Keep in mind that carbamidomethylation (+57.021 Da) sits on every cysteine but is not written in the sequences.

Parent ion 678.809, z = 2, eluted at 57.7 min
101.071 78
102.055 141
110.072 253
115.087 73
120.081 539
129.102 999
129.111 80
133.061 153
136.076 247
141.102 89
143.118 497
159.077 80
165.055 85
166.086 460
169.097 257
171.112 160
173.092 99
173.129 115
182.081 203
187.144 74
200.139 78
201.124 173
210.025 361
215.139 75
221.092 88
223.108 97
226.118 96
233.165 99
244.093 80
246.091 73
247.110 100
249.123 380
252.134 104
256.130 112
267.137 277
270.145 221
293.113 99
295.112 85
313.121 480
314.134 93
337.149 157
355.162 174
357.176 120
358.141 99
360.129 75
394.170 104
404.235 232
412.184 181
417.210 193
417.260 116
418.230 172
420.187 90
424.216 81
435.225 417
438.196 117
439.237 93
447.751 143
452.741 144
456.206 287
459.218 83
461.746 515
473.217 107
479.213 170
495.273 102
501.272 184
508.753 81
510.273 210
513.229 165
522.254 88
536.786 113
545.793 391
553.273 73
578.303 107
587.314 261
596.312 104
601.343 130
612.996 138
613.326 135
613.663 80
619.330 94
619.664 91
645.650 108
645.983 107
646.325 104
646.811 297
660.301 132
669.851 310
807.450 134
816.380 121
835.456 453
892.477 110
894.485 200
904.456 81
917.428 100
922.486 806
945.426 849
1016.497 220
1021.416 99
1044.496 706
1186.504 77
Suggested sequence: GISSREGEEVM[Oxidation]F
ID confidence: 0.99
Modifications: oxidation on M11; Chemical formula: C56H89N15O22S; Share of listed intensity explained: 28%; Bonds covered: 6 of 11; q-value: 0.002; Protein: Cytoplasmic dynein 1 heavy chain 1 (DYNC1H1, Q14204); Location: 1675-1686; Precursor neutral mass: 1355.603 Da
Fragment assignments:
166.086 → y(1)
313.121 → y(2)
1186.504 → y(10)
171.112 → b(2)
501.272 → b(5)
816.380 → b(8)
945.426 → b(9)
473.217 → b(9)²⁺
1044.496 → b(10)
249.123 → y(2)-CH4SO
295.112 → y(2)-H2O
143.118 → a(2)
917.428 → a(9)
1016.497 → a(10)
646.811 → parent-CH4SO²⁺
102.055 → imm. E
120.081 → imm. F

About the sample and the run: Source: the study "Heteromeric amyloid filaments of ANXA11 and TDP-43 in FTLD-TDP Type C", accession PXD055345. Sample source (organism): Homo sapiens. Protein cleavage by chymotrypsin. The instrument was Q Exactive Plus, and the fragmentation method was HCD.